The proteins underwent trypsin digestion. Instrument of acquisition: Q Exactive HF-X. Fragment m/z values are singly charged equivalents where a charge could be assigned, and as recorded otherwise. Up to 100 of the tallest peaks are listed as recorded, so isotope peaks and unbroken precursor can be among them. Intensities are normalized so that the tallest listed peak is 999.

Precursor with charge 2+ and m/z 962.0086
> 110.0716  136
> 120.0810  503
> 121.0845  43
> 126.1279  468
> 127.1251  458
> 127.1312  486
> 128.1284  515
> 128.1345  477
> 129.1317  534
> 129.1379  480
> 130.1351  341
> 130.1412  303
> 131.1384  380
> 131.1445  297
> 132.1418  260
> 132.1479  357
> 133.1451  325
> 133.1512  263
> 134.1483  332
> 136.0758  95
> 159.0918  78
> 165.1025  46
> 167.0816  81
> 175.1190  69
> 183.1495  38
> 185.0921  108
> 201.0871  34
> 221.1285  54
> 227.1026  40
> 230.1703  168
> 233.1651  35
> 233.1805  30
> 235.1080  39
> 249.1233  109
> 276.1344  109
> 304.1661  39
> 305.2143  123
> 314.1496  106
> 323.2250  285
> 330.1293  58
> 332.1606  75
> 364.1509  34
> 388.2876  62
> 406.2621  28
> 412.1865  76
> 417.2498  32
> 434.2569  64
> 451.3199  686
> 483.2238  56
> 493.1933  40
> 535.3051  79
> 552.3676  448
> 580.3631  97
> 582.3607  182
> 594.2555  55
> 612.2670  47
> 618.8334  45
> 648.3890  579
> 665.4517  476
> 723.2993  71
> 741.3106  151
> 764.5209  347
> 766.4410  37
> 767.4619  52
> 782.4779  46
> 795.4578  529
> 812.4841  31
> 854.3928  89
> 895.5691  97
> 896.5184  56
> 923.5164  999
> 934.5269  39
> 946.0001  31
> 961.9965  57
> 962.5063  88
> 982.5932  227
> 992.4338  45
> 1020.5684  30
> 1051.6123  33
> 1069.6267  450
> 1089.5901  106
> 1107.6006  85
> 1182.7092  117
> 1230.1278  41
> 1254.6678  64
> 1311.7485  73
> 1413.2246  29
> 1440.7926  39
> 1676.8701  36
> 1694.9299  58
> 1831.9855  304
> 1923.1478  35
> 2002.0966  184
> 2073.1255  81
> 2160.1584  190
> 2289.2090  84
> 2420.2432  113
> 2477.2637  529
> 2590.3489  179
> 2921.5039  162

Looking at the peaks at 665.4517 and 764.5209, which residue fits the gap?
The step is 99.0692; valine (V) has residue mass 99.0684 and matches it.

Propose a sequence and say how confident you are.
TFYAEEISSMVLTK(tmtpro) 99%

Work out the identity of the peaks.
120.0810 Imm-F, 121.0845 Imm-F isotope, 126.1279 reporter, 127.1251 reporter, 127.1312 reporter, 128.1284 reporter, 128.1345 reporter, 129.1317 reporter, 129.1379 reporter, 130.1351 reporter, 130.1412 reporter, 131.1384 reporter, 131.1445 reporter, 132.1418 reporter, 132.1479 reporter, 133.1451 reporter, 133.1512 reporter, 134.1483 reporter, 136.0758 Imm-Y, 221.1285 a2, 249.1233 b2, 305.2143 cleaved tag, 330.1293 int. AEE, 364.1509 int. YAE, 412.1865 b3, 451.3199 y1, 483.2238 b4, 493.1933 int. YAEE, 552.3676 y2, 594.2555 b5-18, 612.2670 b5, 665.4517 y3, 723.2993 b6-18, 741.3106 b6, 764.5209 y4, 854.3928 b7, 895.5691 y5, 982.5932 y6, 1051.6123 y7-18, 1069.6267 y7, 1182.7092 y8, 1311.7485 y9, 1440.7926 y10

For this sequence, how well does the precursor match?
The calculated m/z equals 962.0089; accordingly, the error equals -0.3 ppm.